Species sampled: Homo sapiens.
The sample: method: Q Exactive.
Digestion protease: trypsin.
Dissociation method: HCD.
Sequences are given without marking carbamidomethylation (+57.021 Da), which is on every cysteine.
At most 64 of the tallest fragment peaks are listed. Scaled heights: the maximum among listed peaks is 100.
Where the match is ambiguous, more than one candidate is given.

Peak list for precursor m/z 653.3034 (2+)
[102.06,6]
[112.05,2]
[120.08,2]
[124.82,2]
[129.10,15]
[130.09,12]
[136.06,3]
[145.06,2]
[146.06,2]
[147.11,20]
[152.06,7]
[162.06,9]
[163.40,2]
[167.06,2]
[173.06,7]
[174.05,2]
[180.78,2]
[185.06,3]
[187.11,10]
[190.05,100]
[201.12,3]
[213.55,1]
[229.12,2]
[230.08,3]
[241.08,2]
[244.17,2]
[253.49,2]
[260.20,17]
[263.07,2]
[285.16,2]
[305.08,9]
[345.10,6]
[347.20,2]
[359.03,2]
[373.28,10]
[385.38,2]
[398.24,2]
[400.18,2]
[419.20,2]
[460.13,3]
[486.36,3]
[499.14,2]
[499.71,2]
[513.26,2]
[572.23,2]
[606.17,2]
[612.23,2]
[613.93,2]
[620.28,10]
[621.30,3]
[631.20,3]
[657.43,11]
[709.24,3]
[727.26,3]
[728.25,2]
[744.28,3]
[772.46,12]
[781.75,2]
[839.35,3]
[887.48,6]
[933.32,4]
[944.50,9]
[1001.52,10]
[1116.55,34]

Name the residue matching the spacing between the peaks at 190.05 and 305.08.
They sit 115.03 apart, and that matches aspartate (D) (residue mass 115.03).

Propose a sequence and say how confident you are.
1) [+42.0106]-M[+15.9949]DGGDDGNLIIK | 99%

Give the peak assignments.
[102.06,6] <?>
[112.05,2] <?>
[120.08,2] <?>
[124.82,2] <?>
[129.10,15] <y1-18>
[130.09,12] <y1-17>
[136.06,3] <?>
[145.06,2] <int DG-28>
[146.06,2] <?>
[147.11,20] <y1>
[152.06,7] <?>
[162.06,9] <a1>
[163.40,2] <?>
[167.06,2] <?>
[173.06,7] <int DG>
[174.05,2] <?>
[180.78,2] <?>
[185.06,3] <?>
[187.11,10] <?>
[190.05,100] <b1>
[201.12,3] <?>
[213.55,1] <?>
[229.12,2] <?>
[230.08,3] <int DGG>
[241.08,2] <b2-64>
[244.17,2] <?>
[253.49,2] <?>
[260.20,17] <y2>
[263.07,2] <?>
[285.16,2] <int GNL>
[305.08,9] <b2>
[345.10,6] <int DGGD>
[347.20,2] <?>
[359.03,2] <?>
[373.28,10] <y3>
[385.38,2] <?>
[398.24,2] <int GNLI>
[400.18,2] <int DGNL>
[419.20,2] <?>
[460.13,3] <?>
[486.36,3] <y4>
[499.14,2] <?>
[499.71,2] <?>
[513.26,2] <?>
[572.23,2] <?>
[606.17,2] <?>
[612.23,2] <?>
[613.93,2] <?>
[620.28,10] <?>
[621.30,3] <p-64^2>
[631.20,3] <?>
[657.43,11] <y6>
[709.24,3] <?>
[727.26,3] <?>
[728.25,2] <?>
[744.28,3] <?>
[772.46,12] <y7>
[781.75,2] <?>
[839.35,3] <?>
[887.48,6] <y8>
[933.32,4] <b9>
[944.50,9] <y9>
[1001.52,10] <y10>
[1116.55,34] <y11>

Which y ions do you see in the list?
y1, y2, y3, y4, y6, y7, y8, y9, y10 and y11.